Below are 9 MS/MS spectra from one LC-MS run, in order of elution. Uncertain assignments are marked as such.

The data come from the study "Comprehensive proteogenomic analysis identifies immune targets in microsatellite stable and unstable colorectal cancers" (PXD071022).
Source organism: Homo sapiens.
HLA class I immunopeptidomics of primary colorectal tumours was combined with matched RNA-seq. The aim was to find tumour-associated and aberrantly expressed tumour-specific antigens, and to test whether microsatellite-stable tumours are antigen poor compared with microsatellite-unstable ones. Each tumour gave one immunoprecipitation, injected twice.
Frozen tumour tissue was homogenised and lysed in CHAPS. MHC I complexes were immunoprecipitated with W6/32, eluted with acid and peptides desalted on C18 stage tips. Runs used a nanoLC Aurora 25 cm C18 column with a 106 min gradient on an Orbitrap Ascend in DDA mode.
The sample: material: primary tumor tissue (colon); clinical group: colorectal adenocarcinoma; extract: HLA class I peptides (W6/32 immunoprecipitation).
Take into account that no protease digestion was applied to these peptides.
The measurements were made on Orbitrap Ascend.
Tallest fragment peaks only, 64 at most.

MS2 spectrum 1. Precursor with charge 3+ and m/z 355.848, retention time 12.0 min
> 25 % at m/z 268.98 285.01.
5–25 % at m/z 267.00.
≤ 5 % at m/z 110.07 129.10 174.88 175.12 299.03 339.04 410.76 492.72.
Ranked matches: unassigned
Observed mass: 1064.522 Da

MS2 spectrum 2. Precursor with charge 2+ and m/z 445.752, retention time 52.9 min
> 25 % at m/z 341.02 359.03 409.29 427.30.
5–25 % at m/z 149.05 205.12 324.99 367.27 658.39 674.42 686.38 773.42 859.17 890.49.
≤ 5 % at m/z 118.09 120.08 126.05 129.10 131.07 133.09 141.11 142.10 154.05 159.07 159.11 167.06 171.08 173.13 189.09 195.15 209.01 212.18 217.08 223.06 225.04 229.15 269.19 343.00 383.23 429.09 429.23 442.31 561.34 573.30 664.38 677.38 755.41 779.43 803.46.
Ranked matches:
1. SEIRSISV 85%
Formula: C37H67N11O14
Calculated mass: 889.4869 Da
Cleavages seen: 6 of 7
Observed mass: 889.489 Da
Residues the ladder does not order: R4-S5
Fragment matches: 118.09 y1; 189.09 a2; 205.12 y2; 217.08 b2; 561.34 y5; 573.30 b5; 658.39 a6; 674.42 y6; 686.38 b6; 755.41 b7-H2O; 773.42 b7; 803.46 y7; 890.49 prec

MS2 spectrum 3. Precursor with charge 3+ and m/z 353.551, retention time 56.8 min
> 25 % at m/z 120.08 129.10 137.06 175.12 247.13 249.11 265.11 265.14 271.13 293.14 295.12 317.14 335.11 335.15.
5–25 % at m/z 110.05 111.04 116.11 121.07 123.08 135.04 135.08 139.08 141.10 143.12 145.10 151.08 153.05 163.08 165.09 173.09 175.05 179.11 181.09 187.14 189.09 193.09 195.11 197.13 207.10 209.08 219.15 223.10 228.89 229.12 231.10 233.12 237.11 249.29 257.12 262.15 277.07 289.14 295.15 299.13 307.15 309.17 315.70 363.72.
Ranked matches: not identified
Observed mass: 1057.631 Da

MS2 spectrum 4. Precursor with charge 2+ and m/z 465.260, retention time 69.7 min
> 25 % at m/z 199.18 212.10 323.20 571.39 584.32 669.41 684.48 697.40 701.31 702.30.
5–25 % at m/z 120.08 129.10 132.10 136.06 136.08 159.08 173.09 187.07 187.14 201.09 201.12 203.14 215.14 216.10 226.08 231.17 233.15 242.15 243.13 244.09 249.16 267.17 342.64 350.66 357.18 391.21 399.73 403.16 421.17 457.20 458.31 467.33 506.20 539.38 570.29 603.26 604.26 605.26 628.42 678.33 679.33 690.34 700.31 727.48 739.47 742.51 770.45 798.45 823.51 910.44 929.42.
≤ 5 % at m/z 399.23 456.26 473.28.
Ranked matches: unassigned
Observed mass: 928.505 Da

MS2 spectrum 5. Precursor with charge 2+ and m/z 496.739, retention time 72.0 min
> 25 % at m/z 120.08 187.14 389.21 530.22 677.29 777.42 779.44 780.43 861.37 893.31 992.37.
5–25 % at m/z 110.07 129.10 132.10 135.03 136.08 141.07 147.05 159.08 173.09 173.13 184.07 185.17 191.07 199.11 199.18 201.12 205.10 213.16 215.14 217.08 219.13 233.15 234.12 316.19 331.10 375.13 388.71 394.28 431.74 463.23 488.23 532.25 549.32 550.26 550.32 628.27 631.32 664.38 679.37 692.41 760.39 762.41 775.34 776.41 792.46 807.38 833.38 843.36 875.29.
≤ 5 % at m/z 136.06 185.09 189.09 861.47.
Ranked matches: no confident match
Observed mass: 991.463 Da

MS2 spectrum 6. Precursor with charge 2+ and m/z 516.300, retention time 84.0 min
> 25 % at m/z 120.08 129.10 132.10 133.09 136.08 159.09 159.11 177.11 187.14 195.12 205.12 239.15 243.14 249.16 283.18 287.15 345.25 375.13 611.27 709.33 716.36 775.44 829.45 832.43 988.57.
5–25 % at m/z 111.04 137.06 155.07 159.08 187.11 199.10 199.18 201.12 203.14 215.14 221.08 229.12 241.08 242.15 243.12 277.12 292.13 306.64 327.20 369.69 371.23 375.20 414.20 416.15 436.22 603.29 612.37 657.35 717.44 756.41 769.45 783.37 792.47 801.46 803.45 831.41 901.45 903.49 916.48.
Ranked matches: not identified
Observed mass: 1030.585 Da

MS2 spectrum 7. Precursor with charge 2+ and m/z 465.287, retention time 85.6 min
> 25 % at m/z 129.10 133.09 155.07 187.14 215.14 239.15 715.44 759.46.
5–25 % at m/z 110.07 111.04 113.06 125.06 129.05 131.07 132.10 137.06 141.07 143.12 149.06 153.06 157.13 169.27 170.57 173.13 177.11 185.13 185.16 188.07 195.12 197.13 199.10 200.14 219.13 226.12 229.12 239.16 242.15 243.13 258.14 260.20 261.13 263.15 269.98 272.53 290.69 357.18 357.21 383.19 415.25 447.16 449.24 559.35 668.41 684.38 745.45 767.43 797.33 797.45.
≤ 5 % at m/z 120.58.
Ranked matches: no confident match
Observed mass: 928.559 Da

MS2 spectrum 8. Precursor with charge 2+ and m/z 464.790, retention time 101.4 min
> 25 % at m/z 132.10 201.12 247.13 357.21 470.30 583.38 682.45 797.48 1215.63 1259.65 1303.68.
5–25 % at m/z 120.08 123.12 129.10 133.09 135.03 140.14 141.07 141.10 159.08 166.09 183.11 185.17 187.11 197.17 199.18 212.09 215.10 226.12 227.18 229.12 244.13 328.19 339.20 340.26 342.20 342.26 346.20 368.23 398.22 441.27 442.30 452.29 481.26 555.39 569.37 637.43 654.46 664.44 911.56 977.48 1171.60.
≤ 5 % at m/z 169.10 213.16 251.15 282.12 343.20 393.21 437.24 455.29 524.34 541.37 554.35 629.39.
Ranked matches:
1. KDILLVDL 95%
Formula: C43H77N9O13
Calculated mass: 927.5641 Da
Cleavages seen: 6 of 7
Observed mass: 927.565 Da
Residues the ladder does not order: K1-D2
Fragment matches: 132.10 y1; 185.17 internal LV-CO; 187.11 internal VD-CO; 199.18 internal IL-CO; 213.16 internal LV; 215.10 internal VD; 226.12 b2-H2O; 227.18 internal IL; 229.12 y2-H2O; 244.13 b2; 247.13 y2; 328.19 y3-H2O; 339.20 b3-H2O; 340.26 internal ILL; 342.20 internal DIL; 346.20 y3; 357.21 b3; 441.27 y4-H2O; 442.30 a4; 452.29 b4-H2O; 455.29 internal DILL; 470.30 b4; 554.35 y5-H2O; 555.39 a5; 583.38 b5; 654.46 a6; 664.44 b6-H2O; 682.45 b6; 797.48 b7

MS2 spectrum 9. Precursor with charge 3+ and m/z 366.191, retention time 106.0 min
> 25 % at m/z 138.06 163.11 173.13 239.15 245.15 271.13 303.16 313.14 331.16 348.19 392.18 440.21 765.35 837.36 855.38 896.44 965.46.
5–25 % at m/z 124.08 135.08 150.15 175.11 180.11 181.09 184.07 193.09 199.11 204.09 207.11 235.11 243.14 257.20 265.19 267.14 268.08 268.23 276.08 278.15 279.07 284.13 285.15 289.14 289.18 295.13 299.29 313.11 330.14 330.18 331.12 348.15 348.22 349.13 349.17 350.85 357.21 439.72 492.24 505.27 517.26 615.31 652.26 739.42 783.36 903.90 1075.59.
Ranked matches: not identified
Observed mass: 1095.551 Da